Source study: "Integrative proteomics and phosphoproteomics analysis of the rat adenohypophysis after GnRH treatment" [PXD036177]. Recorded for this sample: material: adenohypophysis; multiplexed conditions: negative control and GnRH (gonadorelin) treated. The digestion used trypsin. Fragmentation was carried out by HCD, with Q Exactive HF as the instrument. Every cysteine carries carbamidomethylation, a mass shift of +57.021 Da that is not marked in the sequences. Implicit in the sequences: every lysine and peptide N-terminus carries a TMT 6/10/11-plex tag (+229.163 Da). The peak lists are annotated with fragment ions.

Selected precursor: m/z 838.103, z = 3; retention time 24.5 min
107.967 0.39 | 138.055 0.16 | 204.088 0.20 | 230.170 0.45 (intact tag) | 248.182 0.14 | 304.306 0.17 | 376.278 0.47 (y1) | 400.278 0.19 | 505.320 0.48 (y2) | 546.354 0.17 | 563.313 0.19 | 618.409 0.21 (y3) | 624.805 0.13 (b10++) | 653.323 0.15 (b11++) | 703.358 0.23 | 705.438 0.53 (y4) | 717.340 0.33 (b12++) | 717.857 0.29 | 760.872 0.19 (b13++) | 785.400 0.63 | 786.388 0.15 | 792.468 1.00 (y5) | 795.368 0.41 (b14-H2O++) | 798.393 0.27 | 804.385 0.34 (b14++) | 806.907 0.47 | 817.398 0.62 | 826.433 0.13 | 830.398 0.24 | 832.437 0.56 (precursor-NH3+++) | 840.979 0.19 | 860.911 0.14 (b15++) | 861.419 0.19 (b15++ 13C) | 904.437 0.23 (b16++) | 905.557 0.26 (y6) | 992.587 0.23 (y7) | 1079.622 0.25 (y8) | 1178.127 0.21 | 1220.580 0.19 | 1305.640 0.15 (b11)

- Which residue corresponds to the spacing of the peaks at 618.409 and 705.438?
  That is a gap of 87.029, so it matches serine (S) (residue mass 87.032).

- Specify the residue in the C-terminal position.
  K, that is, lysine.

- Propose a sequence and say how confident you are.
  - RANSEASSSEGQSSLSSLEK: 99%

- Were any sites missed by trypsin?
  The peptide has 1, after R1.

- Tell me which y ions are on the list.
  y1, y2, y3, y4, y5, y6, y7 and y8.